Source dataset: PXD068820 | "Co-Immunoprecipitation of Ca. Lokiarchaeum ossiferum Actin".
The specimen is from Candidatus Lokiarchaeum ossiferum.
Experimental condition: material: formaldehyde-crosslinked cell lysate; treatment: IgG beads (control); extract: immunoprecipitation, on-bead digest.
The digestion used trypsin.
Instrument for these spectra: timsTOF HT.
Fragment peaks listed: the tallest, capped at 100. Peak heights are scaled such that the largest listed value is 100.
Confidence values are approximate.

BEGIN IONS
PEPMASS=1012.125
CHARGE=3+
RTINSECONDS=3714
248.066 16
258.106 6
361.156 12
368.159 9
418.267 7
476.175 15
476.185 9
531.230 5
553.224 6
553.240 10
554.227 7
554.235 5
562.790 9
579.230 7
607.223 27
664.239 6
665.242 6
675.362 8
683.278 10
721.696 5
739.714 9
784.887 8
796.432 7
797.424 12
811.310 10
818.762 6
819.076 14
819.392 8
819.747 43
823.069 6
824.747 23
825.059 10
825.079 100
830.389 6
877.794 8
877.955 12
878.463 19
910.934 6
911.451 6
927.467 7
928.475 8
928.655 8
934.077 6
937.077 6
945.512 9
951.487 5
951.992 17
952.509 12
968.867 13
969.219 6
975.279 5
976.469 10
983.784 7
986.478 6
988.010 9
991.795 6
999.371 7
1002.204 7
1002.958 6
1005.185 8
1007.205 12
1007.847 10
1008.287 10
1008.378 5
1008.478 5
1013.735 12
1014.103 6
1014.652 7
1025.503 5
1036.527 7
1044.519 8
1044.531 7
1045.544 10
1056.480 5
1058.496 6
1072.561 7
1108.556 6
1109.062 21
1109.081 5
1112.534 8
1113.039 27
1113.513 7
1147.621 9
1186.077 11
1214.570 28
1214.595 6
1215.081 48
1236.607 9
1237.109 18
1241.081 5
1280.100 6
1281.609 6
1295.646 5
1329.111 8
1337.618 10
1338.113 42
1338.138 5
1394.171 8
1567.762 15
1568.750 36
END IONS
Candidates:
- SC[+57.0215]IDMGFSSVMYDGSHLPFEENIAISK | strong
Bonds covered: 9 of 26; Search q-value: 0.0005; Organism: Candidatus Lokiarchaeum
Annotated peaks: 248.066 -> b2, 361.156 -> b3, 418.267 -> y4, 476.185 -> b4, 579.230 -> a5, 607.223 -> b5, 664.239 -> b6, 811.310 -> b7, 1025.503 -> y18++, 1112.534 -> y20++, 1147.621 -> y10, 1186.077 -> y21++, 1214.570 -> y22++, 1215.081 -> y22++ isotope, 1280.100 -> y23++, 1329.111 -> y24-NH3++, 1337.618 -> y24++, 1394.171 -> y25++